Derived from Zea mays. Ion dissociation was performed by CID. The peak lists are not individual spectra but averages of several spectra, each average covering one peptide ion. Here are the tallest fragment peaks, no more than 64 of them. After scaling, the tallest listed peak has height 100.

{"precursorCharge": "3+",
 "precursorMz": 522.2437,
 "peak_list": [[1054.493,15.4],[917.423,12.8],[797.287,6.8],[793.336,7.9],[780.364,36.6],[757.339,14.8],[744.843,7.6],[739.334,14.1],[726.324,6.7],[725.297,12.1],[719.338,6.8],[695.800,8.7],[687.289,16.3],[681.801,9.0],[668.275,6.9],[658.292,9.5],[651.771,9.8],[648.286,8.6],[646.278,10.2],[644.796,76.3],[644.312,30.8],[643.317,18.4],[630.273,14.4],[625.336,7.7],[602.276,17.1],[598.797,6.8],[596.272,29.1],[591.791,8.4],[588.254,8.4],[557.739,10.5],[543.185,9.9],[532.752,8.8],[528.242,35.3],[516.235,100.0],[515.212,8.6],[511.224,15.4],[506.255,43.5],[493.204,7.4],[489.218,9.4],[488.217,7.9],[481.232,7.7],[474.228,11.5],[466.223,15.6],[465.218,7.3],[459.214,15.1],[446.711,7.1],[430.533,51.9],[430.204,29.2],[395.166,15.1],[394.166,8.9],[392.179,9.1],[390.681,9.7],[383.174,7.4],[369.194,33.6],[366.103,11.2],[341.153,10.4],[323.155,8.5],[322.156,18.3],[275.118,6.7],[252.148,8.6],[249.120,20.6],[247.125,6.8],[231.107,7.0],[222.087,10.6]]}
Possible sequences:
* EFPHHHHHHGHR, 99%
Elemental formula: C69H89N29O15; Stretches of unproven order: E1-F2, G10-H11
Peak assignments: 247.125 (int(HH-CO)), 249.120 (a2+), 275.118 (int(HH)), 322.156 (y5++), 369.194 (y3+), 390.681 (y6++), 430.204 (y10+++), 459.214 (y7++), 489.218 (y4-NH3+), 493.204 (b4-H2O+), 506.255 (y4+), 511.224 (b4+), 516.235 (p-H2O+++), 596.272 (y9++), 630.273 (b5-H2O+), 643.317 (y5+), 644.796 (y10++), 646.278 (int(PHHHH)), 648.286 (b5+), 695.800 (b11++), 780.364 (y6+), 917.423 (y7+), 1054.493 (y8+)